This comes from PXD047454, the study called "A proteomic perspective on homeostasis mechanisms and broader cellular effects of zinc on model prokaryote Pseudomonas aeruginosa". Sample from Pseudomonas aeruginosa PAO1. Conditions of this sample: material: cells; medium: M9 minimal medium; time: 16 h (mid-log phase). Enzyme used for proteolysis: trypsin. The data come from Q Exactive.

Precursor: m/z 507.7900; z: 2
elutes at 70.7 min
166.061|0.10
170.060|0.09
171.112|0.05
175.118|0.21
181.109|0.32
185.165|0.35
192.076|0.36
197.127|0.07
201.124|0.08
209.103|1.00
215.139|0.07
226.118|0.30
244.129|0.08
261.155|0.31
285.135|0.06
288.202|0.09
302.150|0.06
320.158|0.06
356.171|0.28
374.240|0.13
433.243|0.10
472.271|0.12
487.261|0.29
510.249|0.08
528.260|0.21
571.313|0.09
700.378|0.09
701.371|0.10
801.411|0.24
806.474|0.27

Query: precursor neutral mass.
The expression (m/z − 1.00728) × 2 evaluates to 1013.565 Da.

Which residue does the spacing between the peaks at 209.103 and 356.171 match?
Taking the difference yields 147.068, in agreement with phenylalanine (F), residue mass 147.068.

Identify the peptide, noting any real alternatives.
AHFTAILNK (confidence 99%)

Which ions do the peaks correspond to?
* 209.103 = b2+
* 181.109 = a2+
* 261.155 = y2+
* 356.171 = b3+
* 806.474 = y7+
* 528.260 = b5+
* 374.240 = y3+
* 472.271 = y8++
* 433.243 = int FTAI
* 510.249 = b5-H2O+
* 244.129 = y2-NH3+
* 320.158 = int FTA
* 302.150 = int FTA-H2O
* 285.135 = int HF

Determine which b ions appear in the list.
b2, b3 and b5.

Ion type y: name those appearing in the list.
y2, y3, y7 and y8.

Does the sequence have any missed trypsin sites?
No missed cleavages.